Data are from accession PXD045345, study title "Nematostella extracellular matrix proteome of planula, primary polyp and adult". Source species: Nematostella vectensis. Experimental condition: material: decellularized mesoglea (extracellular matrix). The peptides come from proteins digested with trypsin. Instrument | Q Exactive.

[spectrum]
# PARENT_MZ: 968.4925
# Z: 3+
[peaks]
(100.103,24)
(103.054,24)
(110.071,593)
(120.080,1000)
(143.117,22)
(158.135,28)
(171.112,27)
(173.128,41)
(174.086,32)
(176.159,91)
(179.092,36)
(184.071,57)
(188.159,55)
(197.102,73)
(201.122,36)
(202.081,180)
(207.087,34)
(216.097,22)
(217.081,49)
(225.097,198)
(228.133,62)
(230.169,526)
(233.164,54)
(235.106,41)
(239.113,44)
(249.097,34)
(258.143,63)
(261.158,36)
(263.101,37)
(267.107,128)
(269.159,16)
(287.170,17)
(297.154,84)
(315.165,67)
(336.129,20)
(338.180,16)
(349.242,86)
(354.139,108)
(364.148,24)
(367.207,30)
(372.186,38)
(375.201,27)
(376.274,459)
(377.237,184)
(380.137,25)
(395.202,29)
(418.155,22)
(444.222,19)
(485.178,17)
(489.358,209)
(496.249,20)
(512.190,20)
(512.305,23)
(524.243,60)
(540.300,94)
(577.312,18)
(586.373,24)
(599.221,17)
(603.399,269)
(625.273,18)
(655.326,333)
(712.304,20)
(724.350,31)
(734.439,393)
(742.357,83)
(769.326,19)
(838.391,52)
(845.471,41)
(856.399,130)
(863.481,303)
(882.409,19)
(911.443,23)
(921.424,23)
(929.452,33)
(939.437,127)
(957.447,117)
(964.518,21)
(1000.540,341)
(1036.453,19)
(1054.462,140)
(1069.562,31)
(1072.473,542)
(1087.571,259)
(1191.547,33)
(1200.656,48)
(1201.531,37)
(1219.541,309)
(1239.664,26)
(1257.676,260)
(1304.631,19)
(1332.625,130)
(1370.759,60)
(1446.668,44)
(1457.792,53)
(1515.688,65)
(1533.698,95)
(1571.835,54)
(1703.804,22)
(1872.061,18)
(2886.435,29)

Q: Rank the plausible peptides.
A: [TMT6plex]-FYDSNTDFINSIGLSHEMNLK[TMT6plex]
How sure: near certain

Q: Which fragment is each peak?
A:
- y1, 376.274
- y2, 489.358
- y3, 603.399
- y4, 734.439
- y5, 863.481
- y6, 1000.540
- y7, 1087.571
- y8, 1200.656
- y9, 1257.676
- y10, 1370.759
- y11, 1457.792
- y12, 1571.835
- b1, 377.237
- b2, 540.300
- b3, 655.326
- b4, 742.357
- b5, 856.399
- b6, 957.447
- b7, 1072.473
- b8, 1219.541
- b9, 1332.625
- b10, 1446.668
- b11, 1533.698
- b13, 1703.804
- y3-NH3, 586.373
- y5-H2O, 845.471
- y7-H2O, 1069.562
- y9-H2O, 1239.664
- b4-H2O, 724.350
- b5-H2O, 838.391
- b6-H2O, 939.437
- b7-H2O, 1054.462
- b8-H2O, 1201.531
- b11-H2O, 1515.688
- a1, 349.242
- a2, 512.305
- a6, 929.452
- a8, 1191.547
- a9, 1304.631
- int IG-CO, 143.117
- int IG, 171.112
- int SI-CO, 173.128
- int SN-CO, 174.086
- int SN-H2O, 184.071
- int SH-CO, 197.102
- int SI, 201.122
- int SN, 202.081
- int SH-H2O, 207.087
- int NT, 216.097
- int TD, 217.081
- int SH, 225.097
- int IN, 228.133
- int FI-CO, 233.164
- int DF-CO, 235.106
- int HE-CO, 239.113
- int HE-H2O, 249.097
- int SIG, 258.143
- int FI, 261.158
- int DF, 263.101
- int HE, 267.107
- int INS-H2O, 297.154
- int INS, 315.165
- int SHE-H2O, 336.129
- int LSH, 338.180
- int SHE, 354.139
- int TDF, 364.148
- int NSIG, 372.186
- int FIN, 375.201
- int GLSH, 395.202
- int DSNT, 418.155
- int SHEM, 485.178
- int HEMN, 512.190
- H immonium, 110.071
- F immonium, 120.080
- tag ion, 230.169

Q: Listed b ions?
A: b1, b2, b3, b4, b5, b6, b7, b8, b9, b10, b11 and b13.